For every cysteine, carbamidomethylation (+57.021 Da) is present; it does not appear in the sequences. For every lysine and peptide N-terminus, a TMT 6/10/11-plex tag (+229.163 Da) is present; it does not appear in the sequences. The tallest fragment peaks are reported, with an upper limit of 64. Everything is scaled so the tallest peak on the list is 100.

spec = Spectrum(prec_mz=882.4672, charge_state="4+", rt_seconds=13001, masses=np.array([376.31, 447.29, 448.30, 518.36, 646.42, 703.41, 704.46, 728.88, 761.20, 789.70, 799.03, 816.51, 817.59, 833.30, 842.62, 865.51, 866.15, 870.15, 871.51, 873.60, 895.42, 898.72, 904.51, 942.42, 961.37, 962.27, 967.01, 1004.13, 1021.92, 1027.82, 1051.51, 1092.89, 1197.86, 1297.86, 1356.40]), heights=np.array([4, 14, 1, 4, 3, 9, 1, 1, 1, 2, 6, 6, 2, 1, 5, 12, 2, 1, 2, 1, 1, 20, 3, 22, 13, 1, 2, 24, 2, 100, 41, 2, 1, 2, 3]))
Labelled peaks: 376.31 = y1 +K, 447.29 = y2 +A, 518.36 = y3 +A, 646.42 = y4 +Q, 703.41 = y5 +G, 816.51 = y6 +L, 842.62 = b20^3, 1356.40 = b22^2 +SV, 942.42 = b23^3 +L, 1004.13 = b25^3 +GQ, 1027.82 = b26^3 +A, 1051.51 = b27^3 +A, 865.51 = b21-H2O^3, 961.37 = b24^3 or b6, 448.30 = y2+i, 704.46 = y5+i, 817.59 = y6+i
Top hit: ERVEAFLGAELCQEAHNPIMSVLGQAAK
Confidence: almost certain
Molecular formula: C148[13C]8H254N40[15N]2O46S2; Monoisotopic mass: 3525.8478 Da; Precursor error: -2.3 ppm; Matched intensity: 84%; Cleavages seen: 7 of 27; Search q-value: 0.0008; Order not shown by the fragments: E1-M20, S21-V22

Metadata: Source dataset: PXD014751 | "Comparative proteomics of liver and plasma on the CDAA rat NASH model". The sample was taken from Rattus norvegicus. Sample details: strain: Han Wistar (RjHan:WI); time: 12 weeks on diet; diet: CDAA and CSAA animals mixed in one TMT plex. The digest was prepared with trypsin. Acquisition: CID on Orbitrap Fusion Lumos. Fragment masses are of low resolution, good to about 0.5 m/z.